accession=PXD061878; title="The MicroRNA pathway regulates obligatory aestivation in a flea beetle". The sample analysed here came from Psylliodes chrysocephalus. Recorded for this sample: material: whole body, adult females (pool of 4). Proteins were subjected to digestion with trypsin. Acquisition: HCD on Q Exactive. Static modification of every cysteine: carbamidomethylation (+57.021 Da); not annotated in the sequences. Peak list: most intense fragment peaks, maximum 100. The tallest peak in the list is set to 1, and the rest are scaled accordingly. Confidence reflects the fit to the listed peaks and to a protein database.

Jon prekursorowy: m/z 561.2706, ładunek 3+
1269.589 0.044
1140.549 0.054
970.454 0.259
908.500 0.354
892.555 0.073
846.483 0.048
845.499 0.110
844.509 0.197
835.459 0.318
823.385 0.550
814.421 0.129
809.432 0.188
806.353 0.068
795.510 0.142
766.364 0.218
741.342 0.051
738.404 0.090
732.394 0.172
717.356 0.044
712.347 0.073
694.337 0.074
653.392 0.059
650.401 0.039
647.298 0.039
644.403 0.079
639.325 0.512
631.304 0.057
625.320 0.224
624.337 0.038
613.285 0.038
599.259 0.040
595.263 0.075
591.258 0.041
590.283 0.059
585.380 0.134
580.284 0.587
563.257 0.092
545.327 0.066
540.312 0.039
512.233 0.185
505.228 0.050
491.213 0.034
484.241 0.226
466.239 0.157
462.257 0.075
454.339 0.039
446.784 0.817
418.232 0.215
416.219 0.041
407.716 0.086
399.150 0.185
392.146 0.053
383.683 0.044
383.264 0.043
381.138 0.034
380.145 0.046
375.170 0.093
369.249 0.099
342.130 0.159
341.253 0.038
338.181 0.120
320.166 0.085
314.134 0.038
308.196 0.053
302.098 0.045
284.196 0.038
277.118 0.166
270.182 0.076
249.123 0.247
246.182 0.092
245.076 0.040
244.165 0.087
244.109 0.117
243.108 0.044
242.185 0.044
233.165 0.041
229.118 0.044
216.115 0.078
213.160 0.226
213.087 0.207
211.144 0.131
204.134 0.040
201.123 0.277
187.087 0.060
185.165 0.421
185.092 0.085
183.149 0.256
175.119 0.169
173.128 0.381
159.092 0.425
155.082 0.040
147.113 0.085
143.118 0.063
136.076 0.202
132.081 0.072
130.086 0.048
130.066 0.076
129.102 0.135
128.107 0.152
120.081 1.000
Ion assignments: {"175.119": "y1", "338.181": "y2", "466.239": "y3", "580.284": "y4", "766.364": "y5", "383.683": "y5^2", "823.385": "y6", "970.454": "y7", "1140.549": "y9", "1269.589": "y10", "741.342": "y12^2", "201.123": "b2", "599.259": "b6", "712.347": "b7", "563.257": "y4-NH3", "375.170": "y5-NH3^2", "806.353": "y6-NH3", "694.337": "b7-H2O", "173.128": "a2", "270.182": "a3", "302.098": "int DEG", "314.134": "int TPD", "342.130": "int PDE", "399.150": "int PDEG", "512.233": "int PDEGL", "120.081": "imm(F)", "136.076": "imm(Y)", "159.092": "imm(W)"}
Best match: VTPDEGLFGWNQYR - near certain
Theoretical neutral mass: 1680.7896 Da; Precursor mass error: +0.2 ppm; Cleavages seen: 11 of 13; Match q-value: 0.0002; Species: Psylliodes chrysocephalus; Precursor neutral mass: 1680.790 Da; Residues whose order the peaks leave open: V1-T2, P3-D4